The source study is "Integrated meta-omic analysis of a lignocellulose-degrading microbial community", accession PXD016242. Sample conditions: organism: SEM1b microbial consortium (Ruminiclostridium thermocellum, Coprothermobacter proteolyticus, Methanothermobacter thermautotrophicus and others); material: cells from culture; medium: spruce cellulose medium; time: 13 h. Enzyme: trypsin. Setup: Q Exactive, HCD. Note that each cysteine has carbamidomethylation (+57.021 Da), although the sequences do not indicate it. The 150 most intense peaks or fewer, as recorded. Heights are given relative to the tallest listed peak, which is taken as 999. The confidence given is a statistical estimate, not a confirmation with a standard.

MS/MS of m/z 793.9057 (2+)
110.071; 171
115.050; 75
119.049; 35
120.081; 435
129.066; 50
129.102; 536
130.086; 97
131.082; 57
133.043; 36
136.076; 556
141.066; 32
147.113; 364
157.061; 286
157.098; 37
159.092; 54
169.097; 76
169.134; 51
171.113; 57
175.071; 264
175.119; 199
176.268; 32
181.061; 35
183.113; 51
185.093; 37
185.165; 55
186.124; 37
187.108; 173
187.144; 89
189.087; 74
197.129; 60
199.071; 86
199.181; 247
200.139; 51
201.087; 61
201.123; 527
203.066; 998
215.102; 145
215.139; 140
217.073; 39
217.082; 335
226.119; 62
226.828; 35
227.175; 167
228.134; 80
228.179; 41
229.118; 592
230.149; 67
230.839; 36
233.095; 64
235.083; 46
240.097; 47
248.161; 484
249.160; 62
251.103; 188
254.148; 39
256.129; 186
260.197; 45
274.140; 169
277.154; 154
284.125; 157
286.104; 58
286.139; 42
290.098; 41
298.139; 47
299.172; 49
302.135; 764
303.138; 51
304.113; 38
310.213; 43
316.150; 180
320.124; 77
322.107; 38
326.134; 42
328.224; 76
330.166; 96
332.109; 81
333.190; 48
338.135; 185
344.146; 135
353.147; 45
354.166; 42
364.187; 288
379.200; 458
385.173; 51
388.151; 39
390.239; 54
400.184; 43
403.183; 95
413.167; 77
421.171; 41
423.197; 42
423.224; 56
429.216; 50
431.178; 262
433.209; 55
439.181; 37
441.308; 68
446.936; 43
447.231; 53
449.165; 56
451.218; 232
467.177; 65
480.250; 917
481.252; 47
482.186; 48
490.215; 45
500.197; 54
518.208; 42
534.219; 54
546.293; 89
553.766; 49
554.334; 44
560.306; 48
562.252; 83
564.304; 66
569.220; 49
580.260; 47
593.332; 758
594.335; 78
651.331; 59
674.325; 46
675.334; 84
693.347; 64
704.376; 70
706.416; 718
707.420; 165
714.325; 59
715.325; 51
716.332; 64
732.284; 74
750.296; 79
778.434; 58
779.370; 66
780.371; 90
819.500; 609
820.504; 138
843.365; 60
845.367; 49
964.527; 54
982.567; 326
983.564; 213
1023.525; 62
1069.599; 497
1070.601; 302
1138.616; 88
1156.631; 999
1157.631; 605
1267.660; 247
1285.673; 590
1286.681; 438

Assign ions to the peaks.
147.113,y1 +K
248.161,y2 +T
379.200,y3 +M
480.250,y4 +T
593.332,y5 +L
706.416,y6 +I
819.500,y7 +I
982.567,y8 +Y
1069.599,y9 +S
1156.631,y10 +S
1285.673,y11 +E
203.066,b2 +SD
302.135,b3 +V
431.178,b4 +E
518.208,b5 +S
129.102,y1-H2O
130.086,y1-NH3
230.149,y2-H2O
1138.616,y10-H2O
1267.660,y11-H2O
284.125,b3-H2O
413.167,b4-H2O
500.197,b5-H2O
750.296,b7-H2O
175.071,a2
274.140,a3
403.183,a4
490.215,a5
187.108,internal-DV-CO
187.144,internal-LT-CO
189.087,internal-ES-CO
197.129,internal-LT-H2O
199.071,internal-ES-H2O
199.181,internal-II-CO
201.123,internal-VE-CO
215.102,internal-DV
215.139,internal-LT
217.082,internal-ES
227.175,internal-II
229.118,internal-VE
233.095,internal-TM
249.160,internal-YI-CO
251.103,internal-SY
277.154,internal-YI
286.104,internal-ESS-H2O
298.139,internal-VES-H2O
304.113,internal-ESS
310.213,internal-ILT-H2O
316.150,internal-VES
320.124,internal-SSY-H2O
326.134,internal-DVE-H2O
328.224,internal-ILT
338.135,internal-SSY
344.146,internal-DVE
364.187,internal-SYI
390.239,internal-YII
441.308,internal-IILT
447.231,internal-LTMT
451.218,internal-SSYI
467.177,internal-ESSY
136.076,imm Y
228.179,internal-II 13C
303.138,b3 13C
481.252,y4 13C
594.335,y5 13C
707.420,y6 13C
820.504,y7 13C
983.564,y8 13C
1070.601,y9 13C
1157.631,y10 13C
1286.681,y11 13C

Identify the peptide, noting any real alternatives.
SDVESSYIILTMTK - 99%

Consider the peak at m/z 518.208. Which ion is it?
m/z 518.208 = b5; the first 5 residues (SDVES), charge 1+.

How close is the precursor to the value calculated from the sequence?
Expected m/z 793.9027; deviation +3.7 ppm.